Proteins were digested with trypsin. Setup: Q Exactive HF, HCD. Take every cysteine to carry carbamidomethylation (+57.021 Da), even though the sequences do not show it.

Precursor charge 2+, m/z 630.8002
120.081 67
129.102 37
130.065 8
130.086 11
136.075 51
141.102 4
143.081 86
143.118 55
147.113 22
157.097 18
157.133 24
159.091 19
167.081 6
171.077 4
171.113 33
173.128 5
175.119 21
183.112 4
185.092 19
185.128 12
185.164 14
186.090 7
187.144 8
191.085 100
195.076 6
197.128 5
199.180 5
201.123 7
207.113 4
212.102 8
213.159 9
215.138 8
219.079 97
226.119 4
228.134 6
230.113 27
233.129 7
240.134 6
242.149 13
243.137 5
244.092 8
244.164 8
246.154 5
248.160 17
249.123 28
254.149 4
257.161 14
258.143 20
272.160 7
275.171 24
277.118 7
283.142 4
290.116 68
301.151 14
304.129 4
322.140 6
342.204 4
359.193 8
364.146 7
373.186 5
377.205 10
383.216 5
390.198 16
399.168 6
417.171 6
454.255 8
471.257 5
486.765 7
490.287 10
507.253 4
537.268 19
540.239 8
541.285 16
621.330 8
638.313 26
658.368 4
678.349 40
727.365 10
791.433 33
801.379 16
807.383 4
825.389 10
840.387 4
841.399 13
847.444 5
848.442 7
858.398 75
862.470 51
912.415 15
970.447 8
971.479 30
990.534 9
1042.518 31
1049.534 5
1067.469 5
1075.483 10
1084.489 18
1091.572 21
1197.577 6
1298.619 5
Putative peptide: SMALGYTFDQK
How sure: confident, 99%
PTMs: none; Calculated monoisotopic mass: 1259.5856 Da; Share of listed intensity explained: 44%; Precursor neutral mass: 1259.586 Da
Fragment matches: 191.085 -> a2; 219.079 -> b2; 858.398 -> y7; 290.116 -> b3; 120.081 -> imm(F); 136.075 -> imm(Y); 129.102 -> y1-H2O; 1042.518 -> y9; 971.479 -> y8; 638.313 -> y5; 275.171 -> y2; 147.113 -> y1; 258.143 -> y2-NH3; 537.268 -> y4; 801.379 -> y6; 390.198 -> y3; 257.161 -> y2-H2O; 242.149 -> ALG internal; 130.086 -> y1-NH3; 322.140 -> GYT internal; 840.387 -> y7-H2O; 304.129 -> GYT-H2O internal